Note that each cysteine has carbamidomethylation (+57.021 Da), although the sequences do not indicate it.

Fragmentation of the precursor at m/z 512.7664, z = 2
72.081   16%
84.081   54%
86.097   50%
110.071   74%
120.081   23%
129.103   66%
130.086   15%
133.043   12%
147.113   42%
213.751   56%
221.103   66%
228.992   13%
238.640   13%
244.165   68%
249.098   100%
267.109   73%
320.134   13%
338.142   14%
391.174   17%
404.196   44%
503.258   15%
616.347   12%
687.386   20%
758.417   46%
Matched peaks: y1 +K = 147.113, y2 +P = 244.165, y3 +C = 404.196, y4 +V = 503.258, y5 +L = 616.347, y6 +A = 687.386, y7 +A = 758.417, b2 +EH = 267.109, b3 +A = 338.142, y1-H2O = 129.103, y1-NH3 = 130.086, b2-H2O = 249.098, b3-H2O = 320.134, b4-H2O = 391.174, imm V = 72.081, imm K-NH3 = 84.081, imm L/I = 86.097, imm H = 110.071, imm C(cam) = 133.043
Shortlist:
* EHAALVCPK (prob. 0.99)
PTMs: only the fixed ones
Molecular formula: C44H73N13O13S
Calculated mass: 1023.5172 Da
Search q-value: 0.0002
From protein: ShKT domain-containing protein (DPMN_032101, A0A9D4M5X2)
Location: 47-55
Precursor neutral mass: 1023.518 Da

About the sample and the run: The material is from Dreissena polymorpha. Digestion enzyme: trypsin. Data were collected on Q Exactive HF.